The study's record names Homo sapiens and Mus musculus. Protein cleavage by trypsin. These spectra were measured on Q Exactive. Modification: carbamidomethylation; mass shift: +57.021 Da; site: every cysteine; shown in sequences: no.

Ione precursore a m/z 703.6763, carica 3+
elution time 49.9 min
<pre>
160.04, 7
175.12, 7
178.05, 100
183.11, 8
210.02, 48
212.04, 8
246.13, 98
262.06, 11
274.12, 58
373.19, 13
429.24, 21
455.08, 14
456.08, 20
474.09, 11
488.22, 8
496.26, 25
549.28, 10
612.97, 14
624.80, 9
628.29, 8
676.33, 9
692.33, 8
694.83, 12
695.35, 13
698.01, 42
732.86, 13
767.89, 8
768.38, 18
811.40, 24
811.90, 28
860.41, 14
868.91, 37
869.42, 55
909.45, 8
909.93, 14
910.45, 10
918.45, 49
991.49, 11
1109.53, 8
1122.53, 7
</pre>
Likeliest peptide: CLVDSAETKNHRPGN[Deamidated]GAGPK
How sure: 0.85
Modifications: deamidation on N15
Monoisotopic mass: 2108.0069 Da
Explained intensity: 56%
Bond coverage: 7 of 19
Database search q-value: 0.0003
Source protein: LLGL scribble cell polarity complex component 2 (LLGL2, Q6P1M3)
Location: 933-952
Protein's organism: Homo sapiens
Assignments: {"a2": 246.13, "b2": 274.12, "b3": 373.19, "y5": 429.24, "b4": 488.22, "y10(2+)": 496.26, "b11(2+)": 628.29, "p-NH3(3+)": 698.01, "y15(2+)": 767.89, "y16(2+)": 811.40, "b16-H2O(2+)": 860.41, "y17(2+)": 868.91, "y17(2+) M+1": 869.42, "y18-H2O(2+)": 909.45, "y18-NH3(2+)": 909.93, "y18(2+)": 918.45, "y10": 991.49}